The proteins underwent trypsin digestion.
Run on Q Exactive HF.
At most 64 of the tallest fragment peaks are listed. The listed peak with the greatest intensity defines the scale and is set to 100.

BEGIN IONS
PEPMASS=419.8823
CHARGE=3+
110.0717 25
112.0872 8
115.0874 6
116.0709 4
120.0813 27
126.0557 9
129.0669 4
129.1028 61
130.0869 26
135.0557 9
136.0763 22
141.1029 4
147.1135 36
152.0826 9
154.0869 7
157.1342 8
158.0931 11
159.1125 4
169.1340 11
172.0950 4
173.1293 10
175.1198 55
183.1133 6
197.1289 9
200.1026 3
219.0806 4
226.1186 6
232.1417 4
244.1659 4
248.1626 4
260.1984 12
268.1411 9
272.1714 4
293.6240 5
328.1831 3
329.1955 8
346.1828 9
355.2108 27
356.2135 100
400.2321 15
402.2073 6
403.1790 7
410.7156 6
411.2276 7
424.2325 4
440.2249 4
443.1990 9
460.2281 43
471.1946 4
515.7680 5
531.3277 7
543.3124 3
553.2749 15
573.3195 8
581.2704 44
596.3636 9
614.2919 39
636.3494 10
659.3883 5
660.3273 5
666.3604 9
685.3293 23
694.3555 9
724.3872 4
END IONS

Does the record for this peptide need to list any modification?
No, none to report.

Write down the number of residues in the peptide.
The peptide has 12 residues.

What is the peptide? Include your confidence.
ERGVGDAINNGR (prob. 99%)

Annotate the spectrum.
175.1198 y1; 460.2281 y4; 614.2919 b6; 685.3293 b7; 158.0931 y1-NH3; 268.1411 b2-H2O; 443.1990 y4-NH3; 346.1828 y3; 112.0872 immonium R-NH3; 232.1417 y2; 424.2325 b4-H2O

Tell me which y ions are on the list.
y1, y2, y3 and y4.

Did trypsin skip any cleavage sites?
1 missed: after R2.